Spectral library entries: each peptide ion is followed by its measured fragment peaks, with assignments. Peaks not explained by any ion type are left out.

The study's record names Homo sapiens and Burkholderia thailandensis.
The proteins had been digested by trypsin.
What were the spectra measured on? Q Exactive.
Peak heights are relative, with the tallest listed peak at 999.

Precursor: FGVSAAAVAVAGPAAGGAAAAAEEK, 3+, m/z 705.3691
#1 115.087 (60) <internal AA-CO>
#2 120.081 (155) <F immonium>
#3 127.087 (66) <internal GP-CO>
#4 129.102 (92) <y1-H2O>
#5 141.102 (150) <internal PA-CO>
#6 143.081 (69) <internal AA>
#7 143.118 (62) <internal AV-CO>
#8 147.113 (94) <y1>
#9 155.081 (134) <internal GP>
#10 169.097 (217) <internal PA>
#11 171.113 (101) <internal AV>
#12 205.097 (143) <b2>
#13 226.118 (237) <internal AGP>
#14 240.134 (152) <internal PAA>
#15 242.150 (59) <internal AAV>
#16 258.144 (78) <y2-H2O>
#17 276.155 (90) <y2>
#18 297.156 (183) <internal AGPA>
#19 304.166 (67) <b3>
#20 313.189 (65) <internal AAAV>
#21 354.177 (77) <internal PAAGG>
#22 387.188 (66) <y3-H2O>
#23 405.197 (91) <y3>
#24 476.236 (197) <y4>
#25 547.272 (252) <y5>
#26 557.281 (316) <y13++>
#27 585.792 (82) <y14++>
#28 586.299 (145) <b7-H2O>
#29 604.309 (167) <b7>
#30 618.310 (291) <y6>
#31 689.345 (315) <y7>
#32 703.376 (182) <b8>
#33 756.402 (67) <b9-H2O>
#34 760.385 (115) <y8>
#35 774.415 (329) <b9>
#36 817.405 (320) <y9>
#37 873.485 (144) <b10>
#38 874.426 (999) <y10>
#39 944.520 (66) <b11>
#40 945.466 (399) <y11>
#41 1001.543 (242) <b12>
#42 1016.501 (128) <y12>
#43 1113.557 (205) <y13>
#44 1170.574 (156) <y14>
#45 1241.607 (85) <y15>
Estimated probability: 0.99

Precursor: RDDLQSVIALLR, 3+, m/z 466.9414
#1 101.071 (125) <Q immonium>
#2 175.119 (221) <y1>
#3 271.177 (101) <y2-NH3>
#4 288.202 (91) <y2>
#5 387.163 (324) <b3>
#6 401.287 (208) <y3>
#7 472.324 (708) <y4>
#8 500.246 (309) <b4>
#9 585.408 (999) <y5>
#10 628.306 (204) <b5>
#11 684.474 (96) <y6>
#12 697.325 (377) <b6-H2O>
#13 715.336 (331) <b6>
#14 771.509 (256) <y7>
#15 814.406 (178) <b7>
Estimated probability: 0.99

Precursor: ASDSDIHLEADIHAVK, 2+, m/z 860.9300
#1 110.072 (999) <H immonium>
#2 129.102 (192) <y1-H2O>
#3 130.086 (173) <y1-NH3>
#4 147.112 (346) <y1>
#5 209.103 (167) <internal HA>
#6 246.181 (371) <y2>
#7 251.150 (361) <internal IH>
#8 256.091 (137) <b3-H2O>
#9 317.217 (285) <y3>
#10 453.206 (167) <internal SDIH>
#11 454.275 (308) <y4>
#12 476.160 (417) <b5>
#13 566.802 (432) <y10++>
#14 567.366 (236) <y5>
#15 589.246 (208) <b6>
#16 623.346 (530) <y11++>
#17 698.303 (154) <a7>
#18 702.818 (356) <b13++>
#19 703.317 (477) <b13++ 13C>
#20 724.367 (301) <y13++>
#21 726.298 (350) <b7>
#22 738.342 (740) <b14++>
#23 738.841 (986) <b14++ 13C>
#24 753.427 (258) <y7>
#25 787.866 (451) <b15++>
#26 811.387 (189) <a8>
#27 839.382 (247) <b8>
#28 851.913 (435) <p-H2O++>
#29 882.455 (494) <y8>
#30 968.431 (232) <b9>
#31 995.540 (564) <y9>
#32 1132.617 (709) <y10>
#33 1154.496 (252) <b11>
#34 1267.555 (439) <b12>
Estimated probability: 0.99

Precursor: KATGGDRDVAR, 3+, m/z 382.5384
#1 101.108 (24) <a1>
#2 112.087 (26) <R-NH3 immonium>
#3 131.082 (18) <internal TG-CO>
#4 145.097 (31) <internal AT-CO>
#5 158.093 (43) <y1-NH3>
#6 159.078 (15) <internal TG>
#7 173.093 (47) <internal AT>
#8 175.119 (168) <y1>
#9 183.112 (34) <b2-NH3>
#10 200.139 (24) <b2>
#11 246.156 (31) <y2>
#12 308.680 (122) <y5++>
#13 345.226 (106) <y3>
#14 376.536 (34) <p-H2O+++>
#15 376.863 (173) <p-NH3+++>
#16 377.198 (204) <p-NH3+++ 13C>
#17 394.706 (28) <y7++>
#18 414.701 (35) <y8-NH3++>
#19 423.217 (114) <y8++>
#20 443.224 (24) <y4-NH3>
#21 460.252 (55) <y4>
#22 464.733 (31) <y9-H2O++>
#23 473.739 (457) <y9++>
#24 500.251 (81) <y10-H2O++>
#25 509.258 (999) <y10++>
#26 771.382 (28) <y7-NH3>
#27 828.396 (54) <y8-NH3>
Estimated probability: 0.99

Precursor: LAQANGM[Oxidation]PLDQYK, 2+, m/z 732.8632
#1 101.072 (604) <Q immonium>
#2 129.103 (198) <y1-H2O>
#3 130.087 (98) <y1-NH3>
#4 147.113 (249) <y1>
#5 157.134 (213) <a2>
#6 172.109 (92) <internal AQ-CO>
#7 185.129 (288) <b2>
#8 200.103 (304) <internal AQ>
#9 310.177 (214) <y2>
#10 313.186 (392) <b3>
#11 314.144 (81) <internal QAN>
#12 326.173 (85) <internal PLD>
#13 384.225 (128) <b4>
#14 421.212 (64) <y3-NH3>
#15 438.234 (109) <y3>
#16 454.229 (121) <internal PLDQ>
#17 498.263 (98) <b5>
#18 553.259 (185) <y4>
#19 631.797 (158) <y11-H2O++>
#20 724.340 (71) <p-NH3++>
#21 763.400 (999) <y6>
#22 903.456 (174) <y8-CH4SO>
#23 910.429 (129) <y7>
#24 967.442 (212) <y8>
#25 1017.503 (141) <y9-CH4SO>
#26 1081.499 (322) <y9>
#27 1088.535 (113) <y10-CH4SO>
#28 1135.495 (81) <y10-NH3>
#29 1152.525 (208) <y10>
Estimated probability: 0.99

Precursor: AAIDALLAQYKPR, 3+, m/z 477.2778
#1 101.071 (44) <Q immonium>
#2 115.087 (623) <a2>
#3 136.076 (108) <Y immonium>
#4 143.082 (464) <b2>
#5 157.134 (350) <internal AI-CO>
#6 159.076 (110) <internal DA-CO>
#7 175.119 (98) <y1>
#8 185.129 (219) <internal AI>
#9 187.071 (239) <internal DA>
#10 199.180 (125) <internal LL-CO>
#11 200.103 (48) <internal AQ>
#12 201.123 (153) <internal ID-CO>
#13 227.175 (70) <internal LL>
#14 229.118 (299) <internal ID>
#15 256.167 (68) <b3>
#16 272.172 (371) <y2>
#17 292.165 (45) <internal YK>
#18 298.212 (100) <internal ALL>
#19 300.155 (792) <internal AID>
#20 313.187 (47) <internal LAQ>
#21 337.684 (80) <y5-NH3++>
#22 371.193 (140) <b4>
#23 381.716 (222) <y6++>
#24 400.267 (166) <y3>
#25 413.240 (223) <internal IDAL>
#26 438.258 (348) <y7++>
#27 494.801 (245) <y8++>
#28 530.321 (259) <y9++>
#29 563.330 (336) <y4>
#30 578.827 (42) <y10-H2O++>
#31 579.326 (43) <y10-NH3++>
#32 587.833 (532) <y10++>
#33 588.334 (569) <y10++ 13C>
#34 644.374 (186) <y11++>
#35 644.875 (187) <y11++ 13C>
#36 674.360 (52) <y5-NH3>
#37 691.388 (442) <y5>
#38 745.402 (57) <y6-NH3>
#39 762.425 (999) <y6>
#40 858.478 (41) <y7-NH3>
#41 875.511 (566) <y7>
#42 988.598 (104) <y8>
#43 1059.633 (44) <y9>
Estimated probability: 0.99